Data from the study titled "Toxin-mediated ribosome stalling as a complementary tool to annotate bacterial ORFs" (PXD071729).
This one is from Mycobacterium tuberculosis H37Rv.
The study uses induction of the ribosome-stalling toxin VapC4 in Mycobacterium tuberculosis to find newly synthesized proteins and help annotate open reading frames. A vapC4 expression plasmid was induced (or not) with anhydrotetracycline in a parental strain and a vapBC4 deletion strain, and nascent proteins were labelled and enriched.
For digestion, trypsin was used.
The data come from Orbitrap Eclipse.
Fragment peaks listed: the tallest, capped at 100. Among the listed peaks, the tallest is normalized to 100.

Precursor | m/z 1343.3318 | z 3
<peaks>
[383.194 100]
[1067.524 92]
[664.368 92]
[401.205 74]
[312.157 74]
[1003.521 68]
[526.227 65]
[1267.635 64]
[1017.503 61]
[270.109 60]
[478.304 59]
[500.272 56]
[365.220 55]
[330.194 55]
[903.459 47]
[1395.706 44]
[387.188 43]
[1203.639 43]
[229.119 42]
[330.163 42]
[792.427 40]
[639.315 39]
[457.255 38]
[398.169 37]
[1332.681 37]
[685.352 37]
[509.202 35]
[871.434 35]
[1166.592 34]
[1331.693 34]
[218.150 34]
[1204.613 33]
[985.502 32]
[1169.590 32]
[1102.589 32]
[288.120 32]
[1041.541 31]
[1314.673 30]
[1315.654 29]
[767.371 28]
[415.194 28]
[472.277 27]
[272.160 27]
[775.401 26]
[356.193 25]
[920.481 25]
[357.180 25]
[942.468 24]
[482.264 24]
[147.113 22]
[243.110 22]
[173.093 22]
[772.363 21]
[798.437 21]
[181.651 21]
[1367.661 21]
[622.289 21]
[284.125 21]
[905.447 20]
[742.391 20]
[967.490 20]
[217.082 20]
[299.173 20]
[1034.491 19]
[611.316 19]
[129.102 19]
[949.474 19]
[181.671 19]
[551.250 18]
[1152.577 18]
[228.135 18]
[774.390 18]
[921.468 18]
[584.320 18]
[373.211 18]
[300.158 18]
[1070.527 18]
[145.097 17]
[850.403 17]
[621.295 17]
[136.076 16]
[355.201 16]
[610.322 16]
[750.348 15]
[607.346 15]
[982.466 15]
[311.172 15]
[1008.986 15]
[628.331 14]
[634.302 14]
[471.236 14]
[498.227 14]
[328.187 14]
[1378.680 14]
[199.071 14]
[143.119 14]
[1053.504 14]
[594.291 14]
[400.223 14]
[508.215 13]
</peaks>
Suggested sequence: LDTAVQGIEGTYIHAVYYPGENQIQTVM(+15.99)QQGELFAK (prob. 0.99)
Precursor error: +1.5 ppm | Share of listed intensity explained: 69% | Cleavages seen: 20 of 35 | Species: Mycobacterium tuberculosis
Assignments:
* 147.11 = y1 +K
* 218.15 = y2 +A
* 365.22 = y3 +F
* 478.30 = y4 +L
* 607.35 = y5 +E
* 664.37 = y6 +G
* 792.43 = y7 +Q
* 920.48 = y8 +Q
* 1067.52 = y9 +M(+15.99)
* 1166.59 = y10 +V
* 1267.64 = y11 +T
* 1395.71 = y12 +Q
* 1017.50 = y18++
* 229.12 = b2 +LD
* 330.16 = b3 +T
* 401.21 = b4 +A
* 500.27 = b5 +V
* 628.33 = b6 +Q
* 685.35 = b7 +G
* 798.44 = b8 +I
* 129.10 = y1-H2O
* 775.40 = y7-NH3
* 903.46 = y8-NH3
* 1003.52 = y9-CH4SO
* 1102.59 = y10-CH4SO
* 1203.64 = y11-CH4SO
* 1331.69 = y12-CH4SO
* 1378.68 = y12-NH3
* 985.50 = y18-CH4SO++
* 1008.99 = y18-NH3++
* 312.16 = b3-H2O
* 383.19 = b4-H2O
* 482.26 = b5-H2O
* 610.32 = b6-H2O
* 373.21 = a4
* 472.28 = a5
* 145.10 = internal-TA-CO
* 173.09 = internal-TA
* 199.07 = internal-DT-H2O
* 217.08 = internal-DT
* 228.14 = internal-VQ
* 243.11 = internal-NQ
* 270.11 = internal-DTA-H2O
* 272.16 = internal-TAV
* 284.13 = internal-PGE
* 288.12 = internal-DTA
* 299.17 = internal-AVQ
* 300.16 = internal-GIE
* 356.19 = internal-NQI
* 357.18 = internal-GIEG
* 387.19 = internal-DTAV
* 398.17 = internal-PGEN
* 400.22 = internal-TAVQ
* 471.24 = internal-HAVY
* 526.23 = internal-PGENQ
* 639.32 = internal-PGENQI
* 136.08 = Imm-Y